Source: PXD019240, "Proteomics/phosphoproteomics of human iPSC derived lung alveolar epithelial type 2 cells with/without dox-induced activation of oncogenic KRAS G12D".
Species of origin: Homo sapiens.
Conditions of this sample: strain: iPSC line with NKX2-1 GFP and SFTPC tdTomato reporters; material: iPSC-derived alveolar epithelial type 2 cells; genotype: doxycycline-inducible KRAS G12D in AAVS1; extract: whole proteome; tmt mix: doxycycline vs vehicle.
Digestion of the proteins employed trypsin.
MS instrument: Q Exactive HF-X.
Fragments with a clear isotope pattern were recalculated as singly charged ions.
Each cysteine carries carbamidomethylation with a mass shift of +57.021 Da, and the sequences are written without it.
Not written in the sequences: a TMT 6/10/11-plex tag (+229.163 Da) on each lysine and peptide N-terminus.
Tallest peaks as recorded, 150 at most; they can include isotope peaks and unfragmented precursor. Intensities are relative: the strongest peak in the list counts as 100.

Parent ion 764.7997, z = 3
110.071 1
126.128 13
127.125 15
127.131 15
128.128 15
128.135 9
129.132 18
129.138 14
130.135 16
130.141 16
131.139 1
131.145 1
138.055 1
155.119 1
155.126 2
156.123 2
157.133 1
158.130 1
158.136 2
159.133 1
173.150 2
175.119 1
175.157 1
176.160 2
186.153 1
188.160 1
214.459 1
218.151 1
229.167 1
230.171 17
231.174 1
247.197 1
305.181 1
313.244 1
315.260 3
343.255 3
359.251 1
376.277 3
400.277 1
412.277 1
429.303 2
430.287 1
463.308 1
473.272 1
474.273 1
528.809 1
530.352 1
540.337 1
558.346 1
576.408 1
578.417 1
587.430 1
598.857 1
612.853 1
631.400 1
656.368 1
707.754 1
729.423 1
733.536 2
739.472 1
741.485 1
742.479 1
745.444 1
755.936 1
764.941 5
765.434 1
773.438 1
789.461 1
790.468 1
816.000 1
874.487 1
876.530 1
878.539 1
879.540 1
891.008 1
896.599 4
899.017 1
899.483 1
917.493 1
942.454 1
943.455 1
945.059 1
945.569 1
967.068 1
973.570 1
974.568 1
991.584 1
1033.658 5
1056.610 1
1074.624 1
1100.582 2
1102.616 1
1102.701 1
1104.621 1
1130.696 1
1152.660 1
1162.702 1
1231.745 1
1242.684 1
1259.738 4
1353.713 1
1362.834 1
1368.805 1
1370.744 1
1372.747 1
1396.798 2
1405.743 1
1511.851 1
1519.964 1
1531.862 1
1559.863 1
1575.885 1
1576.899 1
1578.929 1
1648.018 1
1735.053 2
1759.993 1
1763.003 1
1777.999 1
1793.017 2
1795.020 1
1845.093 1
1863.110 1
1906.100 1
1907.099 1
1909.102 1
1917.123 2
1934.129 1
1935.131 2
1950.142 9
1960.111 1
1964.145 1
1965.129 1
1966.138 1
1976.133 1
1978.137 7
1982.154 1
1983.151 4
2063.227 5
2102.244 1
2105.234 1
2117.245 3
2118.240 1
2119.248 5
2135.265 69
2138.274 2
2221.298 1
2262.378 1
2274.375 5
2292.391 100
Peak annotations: 376.277 [y1], 733.536 [y2], 896.599 [y3], 1033.658 [y4], 1162.702 [y5], 1519.964 [y6], 1648.018 [y7], 1735.053 [y8], 1863.110 [y9], 1950.142 [y10], 343.255 [b1], 430.287 [b2], 558.346 [b3], 773.438 [b5], 1130.696 [b6], 1259.738 [b7], 1396.798 [b8], 1559.863 [b9], 1917.123 [b10], 359.251 [y1-NH3], 816.000 [y7-NH3²⁺], 1845.093 [y9-H2O], 967.068 [y10-NH3²⁺], 412.277 [b2-H2O], 540.337 [b3-H2O], 315.260 [a1], 530.352 [a3], 745.444 [a5], 1102.701 [a6], 1231.745 [a7], 1368.805 [a8], 1531.862 [a9], 2292.391 [p], 110.071 [imm H], 230.171 [cleaved tag], 126.128 [tag reporter], 127.125 [tag reporter], 127.131 [tag reporter], 128.128 [tag reporter], 128.135 [tag reporter], 129.132 [tag reporter], 129.138 [tag reporter], 130.135 [tag reporter], 130.141 [tag reporter], 131.139 [tag reporter], 131.145 [tag reporter], 231.174 [cleaved tag+i]
Best match: ISQSQKEHYKK
Confidence: probable
Matched intensity: 65% | Bonds covered: 10 of 10 | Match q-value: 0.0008 | Source protein: Nucleolar transcription factor 1 (UBTF, P17480) | Protein positions: 607-617 | Taxon: Homo sapiens | Stretches of unproven order: none